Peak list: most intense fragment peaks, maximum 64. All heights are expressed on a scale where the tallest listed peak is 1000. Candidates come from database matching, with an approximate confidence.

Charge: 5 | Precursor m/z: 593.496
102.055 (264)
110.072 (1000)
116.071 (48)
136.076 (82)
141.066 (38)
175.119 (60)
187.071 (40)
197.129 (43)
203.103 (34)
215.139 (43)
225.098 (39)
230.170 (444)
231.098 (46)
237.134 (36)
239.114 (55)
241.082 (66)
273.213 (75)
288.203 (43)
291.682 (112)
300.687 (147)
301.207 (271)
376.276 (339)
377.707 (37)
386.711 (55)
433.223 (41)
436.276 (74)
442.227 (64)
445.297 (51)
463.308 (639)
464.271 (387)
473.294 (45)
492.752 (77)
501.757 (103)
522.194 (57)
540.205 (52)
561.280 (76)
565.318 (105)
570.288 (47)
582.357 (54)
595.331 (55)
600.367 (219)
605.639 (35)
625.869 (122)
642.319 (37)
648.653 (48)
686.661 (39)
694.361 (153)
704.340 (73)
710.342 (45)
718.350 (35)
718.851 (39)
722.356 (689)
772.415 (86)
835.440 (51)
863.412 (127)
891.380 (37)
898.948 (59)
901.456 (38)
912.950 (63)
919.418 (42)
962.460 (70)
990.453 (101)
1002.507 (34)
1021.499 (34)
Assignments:
ion	m/z
y1	376.276
y2	463.308
y3	600.367
y3²⁺	300.687
y5	772.415
y5²⁺	386.711
y6	901.456
y7	1002.507
y7²⁺	501.757
y8²⁺	570.288
y15³⁺	686.661
y16³⁺	710.342
b1	301.207
b2	464.271
b4	722.356
b5	835.440
b7	1021.499
b10²⁺	718.350
b12²⁺	863.412
b13²⁺	912.950
y2-H2O	445.297
y3-H2O	582.357
y3-H2O²⁺	291.682
y5-H2O²⁺	377.707
y6-H2O²⁺	442.227
y7-H2O²⁺	492.752
y8-H2O²⁺	561.280
y13-NH3²⁺	898.948
b4-H2O	704.340
a1	273.213
a2	436.276
a3	565.318
a4	694.361
int. AD	187.071
int. TE-CO	203.103
int. HS	225.098
int. TE	231.098
int. VH	237.134
int. HT	239.114
int. ERF	433.223
imm E	102.055
imm H	110.072
imm Y	136.076
intact tag	230.170
b10²⁺+i	718.851
Sequence: [TMT6plex]-AYEEIADEERFE[Methyl]VHTEGDHSK[TMT6plex] (fair); or [TMT6plex]-AYEEIADEE[Methyl]RFEVHTEGDHSK[TMT6plex] (speculative); or [TMT6plex]-AYEEIADE[Methyl]ERFEVHTEGDHSK[TMT6plex] (speculative)
Too few site-determining ions to place the modification firmly.
Source protein: Myomesin 2 (Myom2, Q14BI5); Protein positions: 946-966; Species: Mus musculus

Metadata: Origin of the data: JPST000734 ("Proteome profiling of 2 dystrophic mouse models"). The biological material was derived from Mus musculus. Sample details: strain: C57BL/6 background; material: tibialis anterior muscle; health: mixed: healthy and Duchenne muscular dystrophy models; time: 80 weeks of age; multiplexed genotypes: wild type, mdx, mdx52 (3 mice each); fraction: IEF fraction 47. The protease here was trypsin. Setup: Q Exactive, HCD.